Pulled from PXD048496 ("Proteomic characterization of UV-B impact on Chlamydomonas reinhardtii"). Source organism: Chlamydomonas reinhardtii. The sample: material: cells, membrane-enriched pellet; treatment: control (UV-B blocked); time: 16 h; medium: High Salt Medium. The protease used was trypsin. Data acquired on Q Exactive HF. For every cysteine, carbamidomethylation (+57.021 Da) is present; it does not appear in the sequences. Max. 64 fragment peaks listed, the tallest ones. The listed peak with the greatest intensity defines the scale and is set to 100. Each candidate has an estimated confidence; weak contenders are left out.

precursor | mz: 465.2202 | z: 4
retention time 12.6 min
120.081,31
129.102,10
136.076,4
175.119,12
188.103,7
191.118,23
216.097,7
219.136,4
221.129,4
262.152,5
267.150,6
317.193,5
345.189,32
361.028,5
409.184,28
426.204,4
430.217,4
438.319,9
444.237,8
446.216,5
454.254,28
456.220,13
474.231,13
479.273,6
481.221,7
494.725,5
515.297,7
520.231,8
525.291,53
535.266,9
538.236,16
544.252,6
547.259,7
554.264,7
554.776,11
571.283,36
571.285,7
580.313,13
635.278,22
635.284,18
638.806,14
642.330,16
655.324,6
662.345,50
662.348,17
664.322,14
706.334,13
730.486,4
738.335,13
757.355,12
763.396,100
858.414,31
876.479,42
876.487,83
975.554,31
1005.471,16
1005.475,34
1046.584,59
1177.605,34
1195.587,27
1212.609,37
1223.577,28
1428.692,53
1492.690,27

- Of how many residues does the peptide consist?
  15 amino acid residues.

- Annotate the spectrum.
  175.119 [y1 +R], 262.152 [y2 +S], 409.184 [y3 +M[Oxidation]], 538.236 [y4 +E], 635.284 [y5 +P], 638.806 [y10++], 426.204 [y10+++], 1492.690 [y12 +TD], 547.259 [y13+++ +F], 1223.577 [b10], 345.189 [y3-CH4SO], 474.231 [y4-CH4SO], 571.285 [y5-CH4SO], 1212.609 [y10-CH4SO], 1428.692 [y12-CH4SO], 738.335 [y12-NH3++], 191.118 [a2], 1195.587 [a10], 120.081 [Imm-F]

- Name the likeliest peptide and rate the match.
  * AFFTDKRENNPEM[Oxidation]SR (high, 99%)